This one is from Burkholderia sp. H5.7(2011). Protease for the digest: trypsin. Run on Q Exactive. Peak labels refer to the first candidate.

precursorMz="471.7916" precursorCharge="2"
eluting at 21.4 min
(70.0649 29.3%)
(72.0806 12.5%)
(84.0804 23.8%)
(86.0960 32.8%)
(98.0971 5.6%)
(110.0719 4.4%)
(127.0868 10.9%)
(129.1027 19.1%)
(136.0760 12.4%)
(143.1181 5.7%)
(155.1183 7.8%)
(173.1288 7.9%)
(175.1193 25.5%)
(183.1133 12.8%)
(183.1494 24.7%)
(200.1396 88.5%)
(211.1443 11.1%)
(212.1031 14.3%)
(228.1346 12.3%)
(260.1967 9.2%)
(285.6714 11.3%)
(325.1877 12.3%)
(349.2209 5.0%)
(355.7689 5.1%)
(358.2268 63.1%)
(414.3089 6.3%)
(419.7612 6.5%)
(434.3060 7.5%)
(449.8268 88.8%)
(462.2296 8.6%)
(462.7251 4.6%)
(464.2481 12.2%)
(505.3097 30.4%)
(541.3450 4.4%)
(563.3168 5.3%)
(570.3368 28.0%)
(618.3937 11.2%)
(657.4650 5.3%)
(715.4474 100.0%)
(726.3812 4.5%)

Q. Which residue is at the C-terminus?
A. It is arginine (R).

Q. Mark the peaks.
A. 175.12 = y1 +R, 505.31 = y4 +TTK, 618.39 = y5 +I, 715.45 = y6 +P, 358.23 = y6++, 228.13 = b2 +NL, 325.19 = b3 +P, 349.22 = y6-H2O++, 200.14 = a2, 183.15 = internal LP-CO, 211.14 = internal LP, 70.06 = immonium P, 84.08 = immonium K-NH3, 86.10 = immonium L/I

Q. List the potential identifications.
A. {"NLPITTKR": "90%"}

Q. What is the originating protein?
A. Uracil phosphoribosyltransferase (upp, A0A1B4PTU5, Burkholderia cepacia), residues 53 to 60; number of other genes with the same peptide: 1.

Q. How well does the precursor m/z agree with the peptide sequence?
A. Referenced to the computed m/z of 471.7902, the error is +3.0 ppm.

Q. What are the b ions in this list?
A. b2 and b3.